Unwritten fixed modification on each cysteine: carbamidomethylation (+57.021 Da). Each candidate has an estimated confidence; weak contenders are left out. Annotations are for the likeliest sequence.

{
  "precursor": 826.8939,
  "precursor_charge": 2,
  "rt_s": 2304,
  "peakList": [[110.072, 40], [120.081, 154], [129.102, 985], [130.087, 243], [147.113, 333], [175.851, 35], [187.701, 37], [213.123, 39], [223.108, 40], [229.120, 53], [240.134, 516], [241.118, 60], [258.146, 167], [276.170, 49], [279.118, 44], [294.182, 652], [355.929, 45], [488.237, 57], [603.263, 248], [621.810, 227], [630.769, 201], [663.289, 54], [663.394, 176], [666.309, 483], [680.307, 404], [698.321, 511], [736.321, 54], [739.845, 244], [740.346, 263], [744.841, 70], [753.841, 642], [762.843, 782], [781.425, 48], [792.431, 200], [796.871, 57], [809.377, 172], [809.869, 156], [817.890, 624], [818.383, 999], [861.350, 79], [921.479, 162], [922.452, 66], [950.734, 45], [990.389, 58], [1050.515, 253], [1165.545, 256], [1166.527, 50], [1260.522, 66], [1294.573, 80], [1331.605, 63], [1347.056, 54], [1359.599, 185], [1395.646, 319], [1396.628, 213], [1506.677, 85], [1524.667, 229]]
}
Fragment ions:
* 818.383 = p-NH3²⁺
* 129.102 = y1-H2O
* 762.843 = y12²⁺
* 294.182 = y2
* 753.841 = b12²⁺
* 817.890 = p-H2O²⁺
* 240.134 = b2-H2O
* 698.321 = y11²⁺
* 680.307 = b11²⁺
* 147.113 = y1
* 1395.646 = y11
* 1165.545 = y9
* 1050.515 = y8
* 603.263 = b5
* 130.087 = y1-NH3
* 1524.667 = y12
* 630.769 = b10²⁺
* 792.431 = y6
* 1359.599 = b11
* 663.394 = y5
* 258.146 = b2
* 921.479 = y7
* 120.081 = immonium F
* 1506.677 = b12
* 1294.573 = y10
* 861.350 = b7
* 744.841 = b12-H2O²⁺
* 1260.522 = b10
* 1331.605 = a11
* 241.118 = b2-NH3
* 990.389 = b8
* 488.237 = b4
* 276.170 = y2-H2O
Candidate: KETEDEEERNVFK (99%)
Error: +2.6 ppm
Explained intensity: 80%
Bonds covered: 11 of 12
Protein's organism: Homo sapiens
Neutral mass: 1651.773 Da

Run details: Material from Homo sapiens was analysed. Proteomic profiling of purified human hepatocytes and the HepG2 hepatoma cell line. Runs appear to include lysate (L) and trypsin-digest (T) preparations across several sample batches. Sample details: method: Q Exactive, LC-MS/MS. Ions fragmented via HCD.